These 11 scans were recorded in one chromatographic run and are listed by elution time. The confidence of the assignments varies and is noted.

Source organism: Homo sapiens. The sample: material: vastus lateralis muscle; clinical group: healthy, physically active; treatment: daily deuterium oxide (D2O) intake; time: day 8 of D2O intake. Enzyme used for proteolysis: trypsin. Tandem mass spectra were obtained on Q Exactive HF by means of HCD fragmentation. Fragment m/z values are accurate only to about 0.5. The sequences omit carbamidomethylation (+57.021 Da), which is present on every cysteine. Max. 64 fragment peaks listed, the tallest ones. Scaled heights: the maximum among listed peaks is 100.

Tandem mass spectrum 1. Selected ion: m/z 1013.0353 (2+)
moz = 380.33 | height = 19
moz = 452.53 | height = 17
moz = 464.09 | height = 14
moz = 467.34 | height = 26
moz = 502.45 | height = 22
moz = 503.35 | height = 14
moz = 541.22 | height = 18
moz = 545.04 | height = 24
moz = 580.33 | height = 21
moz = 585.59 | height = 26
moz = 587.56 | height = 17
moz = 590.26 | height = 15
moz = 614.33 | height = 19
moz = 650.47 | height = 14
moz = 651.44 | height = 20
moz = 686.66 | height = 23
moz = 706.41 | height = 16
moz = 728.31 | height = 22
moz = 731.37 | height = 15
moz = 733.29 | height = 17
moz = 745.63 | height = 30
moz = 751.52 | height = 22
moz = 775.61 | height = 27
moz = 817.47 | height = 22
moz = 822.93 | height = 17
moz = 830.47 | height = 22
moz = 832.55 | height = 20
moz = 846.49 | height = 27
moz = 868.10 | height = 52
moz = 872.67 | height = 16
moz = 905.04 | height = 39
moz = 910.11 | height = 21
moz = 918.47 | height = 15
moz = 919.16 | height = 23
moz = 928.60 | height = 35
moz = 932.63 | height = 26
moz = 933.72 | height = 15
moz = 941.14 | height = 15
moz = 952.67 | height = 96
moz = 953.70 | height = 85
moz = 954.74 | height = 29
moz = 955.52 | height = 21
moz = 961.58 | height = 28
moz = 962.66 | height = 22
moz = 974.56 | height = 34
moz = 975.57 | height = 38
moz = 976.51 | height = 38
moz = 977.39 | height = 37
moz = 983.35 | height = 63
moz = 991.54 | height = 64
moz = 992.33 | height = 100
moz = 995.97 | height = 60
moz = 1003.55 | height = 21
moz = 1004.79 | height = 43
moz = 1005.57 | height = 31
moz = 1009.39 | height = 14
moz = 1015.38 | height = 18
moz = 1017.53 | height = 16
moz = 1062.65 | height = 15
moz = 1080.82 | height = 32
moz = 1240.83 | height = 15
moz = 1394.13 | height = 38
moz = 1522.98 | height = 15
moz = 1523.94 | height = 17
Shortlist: unknown

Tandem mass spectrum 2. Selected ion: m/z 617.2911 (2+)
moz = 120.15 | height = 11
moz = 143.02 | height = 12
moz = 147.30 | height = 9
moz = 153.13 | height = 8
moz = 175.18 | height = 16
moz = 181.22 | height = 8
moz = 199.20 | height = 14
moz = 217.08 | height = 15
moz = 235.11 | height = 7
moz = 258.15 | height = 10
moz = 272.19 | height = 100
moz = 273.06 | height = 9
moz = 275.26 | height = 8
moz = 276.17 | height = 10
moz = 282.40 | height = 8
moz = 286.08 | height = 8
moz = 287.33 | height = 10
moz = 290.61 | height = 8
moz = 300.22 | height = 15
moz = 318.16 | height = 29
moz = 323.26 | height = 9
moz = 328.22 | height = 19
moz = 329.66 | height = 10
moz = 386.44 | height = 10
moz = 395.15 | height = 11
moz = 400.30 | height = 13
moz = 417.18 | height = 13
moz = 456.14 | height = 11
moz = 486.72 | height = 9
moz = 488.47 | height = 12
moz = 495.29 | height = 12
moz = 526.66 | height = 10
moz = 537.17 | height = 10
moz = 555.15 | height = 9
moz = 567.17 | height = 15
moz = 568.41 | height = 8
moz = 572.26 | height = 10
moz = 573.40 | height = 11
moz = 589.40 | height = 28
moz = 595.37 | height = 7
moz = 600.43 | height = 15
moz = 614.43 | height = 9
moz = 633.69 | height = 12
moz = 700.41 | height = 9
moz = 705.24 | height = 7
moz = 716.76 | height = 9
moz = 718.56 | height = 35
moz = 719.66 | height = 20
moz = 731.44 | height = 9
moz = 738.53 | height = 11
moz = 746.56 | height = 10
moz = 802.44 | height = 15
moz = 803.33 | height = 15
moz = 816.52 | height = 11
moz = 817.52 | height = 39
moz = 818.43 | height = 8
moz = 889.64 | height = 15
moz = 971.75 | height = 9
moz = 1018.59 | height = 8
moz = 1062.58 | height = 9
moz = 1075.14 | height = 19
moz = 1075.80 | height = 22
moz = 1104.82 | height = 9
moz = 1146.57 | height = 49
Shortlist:
#1 ESEAVEWQQK: 90%
Mods: none; Bond coverage: 7 of 9
Ions assigned: 147.30 = y1; 199.20 = b2-H2O; 217.08 = b2; 258.15 = y2-NH3; 275.26 = y2; 318.16 = a3; 328.22 = b3-H2O; 417.18 = b4; 572.26 = y4-NH3; 589.40 = y4; 700.41 = y5-H2O; 718.56 = y5; 719.66 = y5 M+1; 817.52 = y6; 818.43 = y6 M+1; 1104.82 = y9

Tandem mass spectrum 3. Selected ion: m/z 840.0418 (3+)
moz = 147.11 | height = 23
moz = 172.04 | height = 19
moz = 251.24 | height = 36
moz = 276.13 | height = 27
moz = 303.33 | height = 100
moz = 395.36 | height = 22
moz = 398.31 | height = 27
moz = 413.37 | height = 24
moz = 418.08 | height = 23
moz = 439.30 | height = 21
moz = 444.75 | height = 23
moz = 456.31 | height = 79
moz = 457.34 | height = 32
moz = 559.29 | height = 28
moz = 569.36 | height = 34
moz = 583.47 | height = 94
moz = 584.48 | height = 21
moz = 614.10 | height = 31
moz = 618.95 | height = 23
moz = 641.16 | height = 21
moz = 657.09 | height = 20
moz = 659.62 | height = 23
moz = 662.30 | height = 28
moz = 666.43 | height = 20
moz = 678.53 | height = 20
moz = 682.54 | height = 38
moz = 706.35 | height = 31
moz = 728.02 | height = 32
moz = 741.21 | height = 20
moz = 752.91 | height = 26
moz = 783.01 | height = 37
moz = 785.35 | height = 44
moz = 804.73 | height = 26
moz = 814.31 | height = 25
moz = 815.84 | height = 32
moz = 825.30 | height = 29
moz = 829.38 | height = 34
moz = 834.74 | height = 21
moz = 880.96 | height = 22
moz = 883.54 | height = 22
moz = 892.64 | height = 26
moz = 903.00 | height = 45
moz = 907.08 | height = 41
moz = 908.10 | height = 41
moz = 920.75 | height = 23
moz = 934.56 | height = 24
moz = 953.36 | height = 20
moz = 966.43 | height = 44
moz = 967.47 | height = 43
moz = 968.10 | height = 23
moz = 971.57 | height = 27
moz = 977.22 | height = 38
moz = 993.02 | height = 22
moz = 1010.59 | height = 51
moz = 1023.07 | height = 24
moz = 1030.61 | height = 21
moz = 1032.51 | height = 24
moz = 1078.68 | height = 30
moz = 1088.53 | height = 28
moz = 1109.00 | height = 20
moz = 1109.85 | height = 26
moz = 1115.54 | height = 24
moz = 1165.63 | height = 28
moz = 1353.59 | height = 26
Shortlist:
#1 [Carbamyl]-QFHLHWGSSDDHGSEHTVDGVK: 85%
#2 other: 15%
Mods: carbamylation on the N-terminus; Bond coverage: 12 of 21
Ions assigned: 147.11 = y1; 172.04 = b1; 303.33 = y3; 418.08 = y4; 439.30 = b3-NH3; 456.31 = b3; 457.34 = b3 M+1; 569.36 = b4; 583.47 = y11++; 641.16 = y12++; 706.35 = b5; 785.35 = y15++; 814.31 = y16++; 892.64 = b6; 907.08 = y17++; 971.57 = y9; 1023.07 = y19-H2O++; 1165.63 = y11; 1353.59 = b11

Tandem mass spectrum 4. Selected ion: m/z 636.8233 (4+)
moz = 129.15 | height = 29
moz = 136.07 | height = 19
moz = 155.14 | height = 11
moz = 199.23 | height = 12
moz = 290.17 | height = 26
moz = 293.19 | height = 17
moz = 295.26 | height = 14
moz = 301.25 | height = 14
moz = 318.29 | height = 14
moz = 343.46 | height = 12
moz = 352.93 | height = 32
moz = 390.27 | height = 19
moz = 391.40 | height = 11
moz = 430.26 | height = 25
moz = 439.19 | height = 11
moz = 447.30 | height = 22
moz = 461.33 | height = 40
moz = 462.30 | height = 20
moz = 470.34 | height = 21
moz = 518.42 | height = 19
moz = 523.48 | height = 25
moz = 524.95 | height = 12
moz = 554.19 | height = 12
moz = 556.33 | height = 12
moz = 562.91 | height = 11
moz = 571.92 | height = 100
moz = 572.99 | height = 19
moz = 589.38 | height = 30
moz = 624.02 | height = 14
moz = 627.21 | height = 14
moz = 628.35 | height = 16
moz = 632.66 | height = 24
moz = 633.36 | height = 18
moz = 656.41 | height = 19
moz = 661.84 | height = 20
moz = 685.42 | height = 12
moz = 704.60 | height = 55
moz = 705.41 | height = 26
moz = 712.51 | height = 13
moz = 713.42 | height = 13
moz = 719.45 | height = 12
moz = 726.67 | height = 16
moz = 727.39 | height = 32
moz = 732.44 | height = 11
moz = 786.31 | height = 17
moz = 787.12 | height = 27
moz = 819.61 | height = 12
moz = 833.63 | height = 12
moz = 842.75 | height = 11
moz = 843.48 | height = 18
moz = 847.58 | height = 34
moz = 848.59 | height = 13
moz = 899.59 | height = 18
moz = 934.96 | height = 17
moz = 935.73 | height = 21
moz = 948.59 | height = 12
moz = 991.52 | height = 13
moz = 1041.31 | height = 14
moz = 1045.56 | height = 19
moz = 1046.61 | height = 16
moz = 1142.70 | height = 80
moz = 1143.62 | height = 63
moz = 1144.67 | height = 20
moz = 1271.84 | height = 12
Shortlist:
#1 [Carbamyl]-KYEVLALLYHEPPEDDKASQR: 60%
#2 other: 40%
Ions assigned: 136.07 = Imm-Y; 295.26 = y5++; 352.93 = y6++; 390.27 = y3; 447.30 = b3-NH3; 461.33 = y4; 523.48 = y9++; 524.95 = y13+++; 571.92 = y10++; 589.38 = y5; 624.02 = y16+++; 632.66 = prec-H2O++++; 704.60 = y6 or y12++; 719.45 = a6 or b18+++; 819.61 = y7; 899.59 = y15++; 934.96 = y16++; 948.59 = y8; 991.52 = y17++; 1041.31 = y18++; 1045.56 = y9; 1142.70 = y10; 1143.62 = y10 M+1

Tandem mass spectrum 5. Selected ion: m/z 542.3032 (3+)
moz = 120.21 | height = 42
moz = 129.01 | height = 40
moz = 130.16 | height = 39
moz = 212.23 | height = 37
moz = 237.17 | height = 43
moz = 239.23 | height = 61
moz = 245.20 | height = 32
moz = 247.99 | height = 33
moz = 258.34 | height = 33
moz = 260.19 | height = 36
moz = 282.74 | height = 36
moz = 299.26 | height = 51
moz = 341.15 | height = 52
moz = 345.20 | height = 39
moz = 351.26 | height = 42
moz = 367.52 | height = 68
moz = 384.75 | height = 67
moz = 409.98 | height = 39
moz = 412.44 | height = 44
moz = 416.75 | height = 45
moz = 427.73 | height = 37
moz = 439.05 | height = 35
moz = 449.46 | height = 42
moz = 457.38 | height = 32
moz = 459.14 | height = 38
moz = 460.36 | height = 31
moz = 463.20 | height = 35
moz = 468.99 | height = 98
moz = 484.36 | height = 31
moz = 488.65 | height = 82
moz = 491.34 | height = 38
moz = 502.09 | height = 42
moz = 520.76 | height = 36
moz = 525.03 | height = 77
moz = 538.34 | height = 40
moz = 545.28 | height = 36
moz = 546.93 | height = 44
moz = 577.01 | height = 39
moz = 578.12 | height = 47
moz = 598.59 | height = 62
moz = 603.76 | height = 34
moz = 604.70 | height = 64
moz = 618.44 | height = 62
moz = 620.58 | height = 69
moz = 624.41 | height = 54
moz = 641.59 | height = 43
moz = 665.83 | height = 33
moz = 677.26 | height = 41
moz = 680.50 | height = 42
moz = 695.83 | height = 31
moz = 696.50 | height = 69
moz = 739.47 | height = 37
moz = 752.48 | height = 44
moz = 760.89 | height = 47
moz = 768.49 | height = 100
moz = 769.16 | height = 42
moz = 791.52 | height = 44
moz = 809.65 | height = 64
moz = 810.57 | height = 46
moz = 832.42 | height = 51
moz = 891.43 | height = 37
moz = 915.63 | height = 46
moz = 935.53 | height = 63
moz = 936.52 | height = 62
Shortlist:
#1 KPPPGSLAVTTVGATTAG: 35%
#2 other: 65%
Ions assigned: 247.99 = y3; 677.26 = y8

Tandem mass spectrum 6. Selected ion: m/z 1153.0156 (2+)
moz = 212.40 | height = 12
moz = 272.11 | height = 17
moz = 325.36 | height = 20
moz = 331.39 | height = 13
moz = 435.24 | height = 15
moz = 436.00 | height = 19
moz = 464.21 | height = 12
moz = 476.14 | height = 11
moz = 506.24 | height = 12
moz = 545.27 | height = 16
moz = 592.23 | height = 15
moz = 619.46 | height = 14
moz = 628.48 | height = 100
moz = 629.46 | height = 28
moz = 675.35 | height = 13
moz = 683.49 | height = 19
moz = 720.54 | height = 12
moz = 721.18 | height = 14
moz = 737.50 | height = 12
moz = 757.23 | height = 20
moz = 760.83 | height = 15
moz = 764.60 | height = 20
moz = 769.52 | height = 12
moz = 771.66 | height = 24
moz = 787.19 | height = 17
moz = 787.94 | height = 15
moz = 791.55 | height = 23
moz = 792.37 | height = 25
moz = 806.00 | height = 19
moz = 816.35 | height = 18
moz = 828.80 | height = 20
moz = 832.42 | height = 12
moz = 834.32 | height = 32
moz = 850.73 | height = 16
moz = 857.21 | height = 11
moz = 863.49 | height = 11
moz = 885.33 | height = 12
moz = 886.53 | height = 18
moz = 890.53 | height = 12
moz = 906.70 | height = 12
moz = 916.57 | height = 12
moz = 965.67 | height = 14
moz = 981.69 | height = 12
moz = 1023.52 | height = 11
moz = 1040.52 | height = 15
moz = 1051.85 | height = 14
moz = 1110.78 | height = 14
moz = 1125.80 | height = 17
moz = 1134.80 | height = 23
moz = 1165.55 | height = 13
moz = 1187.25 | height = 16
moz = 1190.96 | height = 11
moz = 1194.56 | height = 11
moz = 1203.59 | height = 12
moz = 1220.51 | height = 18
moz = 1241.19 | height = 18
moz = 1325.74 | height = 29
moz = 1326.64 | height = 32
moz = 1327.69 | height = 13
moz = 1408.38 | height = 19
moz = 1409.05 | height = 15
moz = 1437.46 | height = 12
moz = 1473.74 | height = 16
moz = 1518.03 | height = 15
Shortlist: unassigned

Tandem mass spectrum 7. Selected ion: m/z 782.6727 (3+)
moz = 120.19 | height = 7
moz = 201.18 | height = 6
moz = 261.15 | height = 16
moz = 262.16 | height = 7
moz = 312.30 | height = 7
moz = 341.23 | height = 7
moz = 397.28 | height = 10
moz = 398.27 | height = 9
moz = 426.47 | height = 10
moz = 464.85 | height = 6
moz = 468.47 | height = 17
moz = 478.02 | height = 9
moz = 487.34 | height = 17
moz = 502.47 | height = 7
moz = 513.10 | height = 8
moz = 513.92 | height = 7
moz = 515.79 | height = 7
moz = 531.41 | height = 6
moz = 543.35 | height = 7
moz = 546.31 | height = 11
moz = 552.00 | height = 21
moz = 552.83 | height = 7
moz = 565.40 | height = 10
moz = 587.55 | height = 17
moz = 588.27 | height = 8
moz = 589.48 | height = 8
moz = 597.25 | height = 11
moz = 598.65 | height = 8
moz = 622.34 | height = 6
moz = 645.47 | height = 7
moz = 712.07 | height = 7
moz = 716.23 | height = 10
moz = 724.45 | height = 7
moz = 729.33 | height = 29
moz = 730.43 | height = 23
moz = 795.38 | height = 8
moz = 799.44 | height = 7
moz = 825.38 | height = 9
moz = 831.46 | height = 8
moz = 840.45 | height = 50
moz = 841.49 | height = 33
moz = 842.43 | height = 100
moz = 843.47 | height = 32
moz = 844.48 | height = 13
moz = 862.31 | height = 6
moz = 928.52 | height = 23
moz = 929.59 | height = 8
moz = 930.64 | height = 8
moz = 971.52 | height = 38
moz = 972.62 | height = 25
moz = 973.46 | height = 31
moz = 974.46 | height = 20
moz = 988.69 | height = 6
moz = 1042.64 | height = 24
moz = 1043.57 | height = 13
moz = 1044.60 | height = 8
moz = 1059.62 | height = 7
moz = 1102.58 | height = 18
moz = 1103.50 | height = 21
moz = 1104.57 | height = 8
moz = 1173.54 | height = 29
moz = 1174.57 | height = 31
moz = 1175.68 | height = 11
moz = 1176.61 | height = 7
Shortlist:
#1 [Carbamyl]-ASSHSTDLMEAMAMGSVEASYK: 70%
#2 other: 30%
Ions assigned: 261.15 = a3; 397.28 = y3; 487.34 = b9++; 552.00 = b10++; 587.55 = y11++ or b11++; 597.25 = y5; 729.33 = b7; 840.45 = y8; 841.49 = y8 M+1; 842.43 = b8; 843.47 = b8 M+1; 971.52 = y9; 972.62 = y9 M+1; 973.46 = b9; 974.46 = b9 M+1; 1042.64 = y10; 1043.57 = y10 M+1; 1102.58 = b10; 1173.54 = y11 or b11

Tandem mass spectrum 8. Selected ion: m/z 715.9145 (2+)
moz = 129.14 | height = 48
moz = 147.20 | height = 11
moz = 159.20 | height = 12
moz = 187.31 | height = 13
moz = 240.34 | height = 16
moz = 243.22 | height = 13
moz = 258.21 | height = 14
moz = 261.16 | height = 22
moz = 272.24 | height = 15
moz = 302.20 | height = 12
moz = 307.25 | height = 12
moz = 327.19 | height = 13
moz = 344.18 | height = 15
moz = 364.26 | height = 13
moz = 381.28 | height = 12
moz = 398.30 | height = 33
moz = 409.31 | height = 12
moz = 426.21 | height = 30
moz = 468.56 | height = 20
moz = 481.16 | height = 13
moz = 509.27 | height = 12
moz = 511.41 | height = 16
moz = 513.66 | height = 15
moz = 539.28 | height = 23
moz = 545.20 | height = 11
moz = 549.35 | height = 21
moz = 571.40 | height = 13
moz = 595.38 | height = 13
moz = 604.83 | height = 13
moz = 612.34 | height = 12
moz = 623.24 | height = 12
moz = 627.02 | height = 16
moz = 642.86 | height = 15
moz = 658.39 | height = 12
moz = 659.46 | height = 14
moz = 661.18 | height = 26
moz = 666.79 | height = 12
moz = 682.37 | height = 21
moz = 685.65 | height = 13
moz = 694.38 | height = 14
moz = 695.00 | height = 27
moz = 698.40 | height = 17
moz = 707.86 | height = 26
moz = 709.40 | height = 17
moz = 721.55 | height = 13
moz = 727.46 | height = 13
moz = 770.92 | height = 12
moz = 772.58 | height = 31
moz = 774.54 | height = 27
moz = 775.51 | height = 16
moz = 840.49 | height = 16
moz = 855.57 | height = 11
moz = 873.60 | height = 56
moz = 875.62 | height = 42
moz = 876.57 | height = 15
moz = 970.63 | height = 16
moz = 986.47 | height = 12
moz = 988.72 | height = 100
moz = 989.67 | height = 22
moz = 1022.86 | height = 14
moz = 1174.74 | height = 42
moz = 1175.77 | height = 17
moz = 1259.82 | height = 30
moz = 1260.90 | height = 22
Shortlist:
#1 [Carbamyl]-KGDVLTLLSSINK: 80%
#2 other: 20%
Ions assigned: 129.14 = y1-H2O; 147.20 = y1; 243.22 = y2-H2O; 261.16 = y2; 327.19 = b3-NH3; 344.18 = b3; 426.21 = b4-NH3; 539.28 = b5-NH3; 774.54 = y7; 775.51 = y7 M+1; 855.57 = a8; 875.62 = y8; 876.57 = y8 M+1; 970.63 = b9; 988.72 = y9; 989.67 = y9 M+1; 1259.82 = y12; 1260.90 = y12 M+1

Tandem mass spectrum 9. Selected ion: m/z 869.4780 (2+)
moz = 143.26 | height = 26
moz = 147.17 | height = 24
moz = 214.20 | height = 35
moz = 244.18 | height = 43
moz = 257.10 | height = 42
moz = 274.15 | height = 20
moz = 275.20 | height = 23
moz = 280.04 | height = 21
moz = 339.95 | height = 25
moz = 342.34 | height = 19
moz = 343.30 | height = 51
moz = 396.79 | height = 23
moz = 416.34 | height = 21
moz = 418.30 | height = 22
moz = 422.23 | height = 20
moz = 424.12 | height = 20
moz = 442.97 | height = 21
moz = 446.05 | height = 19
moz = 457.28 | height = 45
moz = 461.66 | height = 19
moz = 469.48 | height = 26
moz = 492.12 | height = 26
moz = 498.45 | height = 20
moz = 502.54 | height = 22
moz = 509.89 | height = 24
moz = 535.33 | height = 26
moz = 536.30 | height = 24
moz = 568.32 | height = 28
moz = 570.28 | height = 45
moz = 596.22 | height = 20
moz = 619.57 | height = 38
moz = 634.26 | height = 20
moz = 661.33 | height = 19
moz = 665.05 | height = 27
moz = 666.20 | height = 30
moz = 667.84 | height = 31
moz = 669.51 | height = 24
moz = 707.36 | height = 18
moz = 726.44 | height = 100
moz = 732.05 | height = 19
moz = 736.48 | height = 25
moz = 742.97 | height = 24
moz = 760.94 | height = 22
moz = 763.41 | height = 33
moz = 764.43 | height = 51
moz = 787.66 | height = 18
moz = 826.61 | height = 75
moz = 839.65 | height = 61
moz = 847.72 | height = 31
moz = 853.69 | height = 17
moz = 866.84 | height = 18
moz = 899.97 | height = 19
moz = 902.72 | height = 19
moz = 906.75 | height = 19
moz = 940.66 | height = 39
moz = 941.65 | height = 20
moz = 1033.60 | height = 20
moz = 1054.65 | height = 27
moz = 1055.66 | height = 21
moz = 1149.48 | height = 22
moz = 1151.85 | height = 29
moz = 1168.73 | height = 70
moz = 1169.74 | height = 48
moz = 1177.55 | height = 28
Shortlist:
#1 [Carbamyl]-AVENINNTLGPALLQK: 90%
Mods: carbamylation on the N-terminus; Bond coverage: 11 of 15
Ions assigned: 147.17 = y1; 214.20 = b2; 275.20 = y2; 343.30 = b3; 457.28 = b4; 570.28 = b5; 669.51 = y6; 726.44 = y7; 763.41 = y14++; 839.65 = y8; 940.66 = y9; 941.65 = y9 M+1; 1054.65 = y10; 1055.66 = y10 M+1; 1168.73 = y11; 1169.74 = y11 M+1

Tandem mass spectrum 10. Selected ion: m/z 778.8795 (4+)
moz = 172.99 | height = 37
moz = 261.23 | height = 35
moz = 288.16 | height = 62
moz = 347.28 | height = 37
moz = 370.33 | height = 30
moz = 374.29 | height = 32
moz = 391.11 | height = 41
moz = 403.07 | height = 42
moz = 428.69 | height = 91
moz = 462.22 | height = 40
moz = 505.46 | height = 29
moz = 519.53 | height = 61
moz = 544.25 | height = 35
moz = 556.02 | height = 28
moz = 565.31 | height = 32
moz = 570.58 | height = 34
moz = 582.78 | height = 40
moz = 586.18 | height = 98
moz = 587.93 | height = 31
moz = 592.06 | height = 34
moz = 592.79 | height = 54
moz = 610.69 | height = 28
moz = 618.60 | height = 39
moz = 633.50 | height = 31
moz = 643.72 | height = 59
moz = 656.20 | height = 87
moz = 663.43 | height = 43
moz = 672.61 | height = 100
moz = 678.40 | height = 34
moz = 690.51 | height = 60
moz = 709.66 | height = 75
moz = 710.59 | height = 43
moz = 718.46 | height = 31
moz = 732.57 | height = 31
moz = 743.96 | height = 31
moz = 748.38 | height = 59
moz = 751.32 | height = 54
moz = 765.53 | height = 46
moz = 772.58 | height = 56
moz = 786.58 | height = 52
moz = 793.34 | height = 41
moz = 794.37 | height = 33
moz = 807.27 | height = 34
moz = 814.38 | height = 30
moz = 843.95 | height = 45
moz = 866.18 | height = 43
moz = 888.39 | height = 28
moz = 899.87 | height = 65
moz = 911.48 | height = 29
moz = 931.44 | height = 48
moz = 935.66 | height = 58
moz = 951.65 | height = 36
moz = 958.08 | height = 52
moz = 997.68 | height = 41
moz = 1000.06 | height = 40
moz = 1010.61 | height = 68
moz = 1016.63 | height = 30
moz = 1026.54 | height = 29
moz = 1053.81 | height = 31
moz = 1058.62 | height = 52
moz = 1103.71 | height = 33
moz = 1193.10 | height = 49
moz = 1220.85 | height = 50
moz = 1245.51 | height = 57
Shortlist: unassigned

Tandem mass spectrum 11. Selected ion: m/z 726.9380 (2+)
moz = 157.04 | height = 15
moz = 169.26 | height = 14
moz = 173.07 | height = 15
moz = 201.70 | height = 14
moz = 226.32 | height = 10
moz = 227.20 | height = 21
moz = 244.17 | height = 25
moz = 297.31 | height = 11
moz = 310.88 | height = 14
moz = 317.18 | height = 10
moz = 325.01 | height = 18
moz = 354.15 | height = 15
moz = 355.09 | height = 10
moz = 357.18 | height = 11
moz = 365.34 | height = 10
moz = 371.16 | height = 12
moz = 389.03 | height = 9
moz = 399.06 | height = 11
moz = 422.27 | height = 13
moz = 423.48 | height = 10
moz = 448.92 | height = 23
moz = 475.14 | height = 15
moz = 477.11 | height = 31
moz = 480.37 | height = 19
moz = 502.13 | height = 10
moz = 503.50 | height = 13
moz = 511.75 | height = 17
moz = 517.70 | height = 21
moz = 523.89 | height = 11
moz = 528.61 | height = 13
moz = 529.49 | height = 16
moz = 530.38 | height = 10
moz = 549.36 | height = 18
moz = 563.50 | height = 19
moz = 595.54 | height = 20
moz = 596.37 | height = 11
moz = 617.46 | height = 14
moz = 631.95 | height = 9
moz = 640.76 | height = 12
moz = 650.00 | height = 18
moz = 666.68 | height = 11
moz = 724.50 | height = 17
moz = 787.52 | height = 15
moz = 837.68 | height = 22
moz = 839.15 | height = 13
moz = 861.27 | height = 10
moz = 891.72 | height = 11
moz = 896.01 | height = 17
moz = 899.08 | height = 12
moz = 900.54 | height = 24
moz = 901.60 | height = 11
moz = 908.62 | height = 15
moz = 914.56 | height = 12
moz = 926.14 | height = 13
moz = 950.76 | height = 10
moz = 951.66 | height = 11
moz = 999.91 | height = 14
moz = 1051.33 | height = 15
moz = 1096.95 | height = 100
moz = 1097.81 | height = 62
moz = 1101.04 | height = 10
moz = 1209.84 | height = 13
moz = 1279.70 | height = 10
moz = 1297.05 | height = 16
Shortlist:
#1 [Carbamyl]-ISLPVIGLDEILK: 85%
#2 other: 15%
Mods: carbamylation on the N-terminus; Bond coverage: 7 of 12
Ions assigned: 157.04 = b1; 226.32 = b2-H2O; 244.17 = b2; 357.18 = b3; 502.13 = y4; 617.46 = y5; 787.52 = y7; 900.54 = y8; 901.60 = y8 M+1; 951.66 = b9; 1096.95 = y10; 1097.81 = y10 M+1; 1209.84 = y11